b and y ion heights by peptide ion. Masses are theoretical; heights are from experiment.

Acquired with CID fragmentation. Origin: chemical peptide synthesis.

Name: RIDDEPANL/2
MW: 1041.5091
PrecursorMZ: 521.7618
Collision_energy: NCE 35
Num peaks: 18
246.1448 15 y2
270.1924 3 b2
315.1481 1 b5(2+)
317.1819 1 y3
363.6745 6 b6(2+)
385.2194 2 b3
399.1931 12 b7(2+)
414.2347 37 y4
456.2145 100 b8(2+)
500.2463 6 b4
543.2773 1 y5
629.2889 54 b5
658.3043 1 y6
726.3417 2 b6
773.3312 1 y7
797.3788 31 b7
886.4153 1 y8
911.4218 21 b8

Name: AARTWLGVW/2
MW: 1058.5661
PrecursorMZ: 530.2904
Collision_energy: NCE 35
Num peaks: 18
205.0972 47 y1
299.1826 3 b3
304.1656 6 y2
350.2005 1 b6(2+)
361.1870 7 y3
378.7112 1 b7(2+)
400.2303 1 b4
428.2454 22 b8(2+)
459.2532 1 y7(2+)
474.2711 7 y4
494.7718 1 y8(2+)
586.3096 7 b5
660.3504 1 y5
699.3937 28 b6
756.4152 11 b7
761.3981 2 y6
855.4835 100 b8
917.4992 1 y7

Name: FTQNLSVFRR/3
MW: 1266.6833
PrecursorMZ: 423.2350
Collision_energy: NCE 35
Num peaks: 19
166.1137 1 y2(2+)
175.1190 1 y1
239.6479 1 y3(2+)
249.1234 10 b2
289.1821 1 y4(2+)
331.2201 1 y2
332.6981 2 y5(2+)
389.2401 2 y6(2+)
446.2616 14 y7(2+)
478.2885 1 y3
491.2249 1 b4
510.2909 100 y8(2+)
547.2931 1 b9(2+)
560.8147 25 y9(2+)
577.3569 1 y4
604.3090 1 b5
664.3889 1 y5
691.3409 1 b6
790.4094 1 b7

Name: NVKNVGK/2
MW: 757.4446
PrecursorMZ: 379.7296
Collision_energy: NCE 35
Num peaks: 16
147.1128 6 y1
204.1343 7 y2
209.1264 1 y4(2+)
214.1186 17 b2
273.1739 2 y5(2+)
278.1661 1 b5(2+)
303.2027 3 y3
306.6768 1 b6(2+)
322.7081 20 y6(2+)
342.2136 2 b3
417.2456 17 y4
456.2565 3 b4
545.3406 100 y5
555.3250 6 b5
612.3464 8 b6
644.4090 8 y6

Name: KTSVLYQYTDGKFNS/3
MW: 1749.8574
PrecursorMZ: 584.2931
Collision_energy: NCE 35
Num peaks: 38
220.0928 3 y2
230.1499 3 b2
248.1317 1 y4(2+)
265.1708 2 b5(2+)
317.1819 1 b3
334.1559 2 y6(2+)
346.7025 9 b6(2+)
367.1612 6 y3
384.6798 21 y7(2+)
410.7318 32 b7(2+)
416.2504 13 b4
466.2114 23 y8(2+)
492.2635 28 b8(2+)
495.2562 6 y4
529.3344 44 b5
530.2407 27 y9(2+)
542.7873 32 b9(2+)
552.2776 37 y5
600.3008 35 b10(2+)
611.7724 10 y10(2+)
628.8115 3 b11(2+)
667.3046 92 y6
668.3144 28 y11(2+)
692.3978 46 b6
717.8486 3 y12(2+)
761.3646 2 y13(2+)
766.3932 38 b13(2+)
768.3522 58 y7
811.8885 8 y14(2+)
820.4564 41 b7
823.4147 100 b14(2+)
931.4156 28 y8
983.5197 20 b8
1059.4741 1 y9
1084.5674 1 b9
1199.5942 1 b10
1222.5375 1 y10
1256.6157 1 b11

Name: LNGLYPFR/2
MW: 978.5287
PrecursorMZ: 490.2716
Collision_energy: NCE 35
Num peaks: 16
175.1190 1 y1
228.1343 15 b2
285.1557 9 b3
291.6554 1 y4(2+)
322.1874 1 y2
376.7081 1 y6(2+)
398.2398 16 b4
419.2401 55 y3
433.7296 3 y7(2+)
561.3031 11 b5
582.3035 100 y4
658.3559 1 b6
695.3875 8 y5
752.4090 46 y6
805.4243 1 b7
866.4519 4 y7

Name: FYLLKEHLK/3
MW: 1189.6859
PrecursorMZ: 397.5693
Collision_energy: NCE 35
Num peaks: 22
147.1128 1 y1
199.1315 4 y3(2+)
260.1969 2 y2
263.6528 1 y4(2+)
311.1390 17 b2
327.7003 5 y5(2+)
333.2047 1 b5(2+)
384.2423 15 y6(2+)
397.7260 1 b6(2+)
424.2231 4 b3
440.7844 100 y7(2+)
466.2554 2 b7(2+)
522.3160 73 y8(2+)
522.7975 73 b8(2+)
526.2984 4 y4
537.3071 1 b4
654.3933 6 y5
665.4021 1 b5
767.4774 2 y6
794.4447 1 b6
880.5615 1 y7
931.5036 1 b7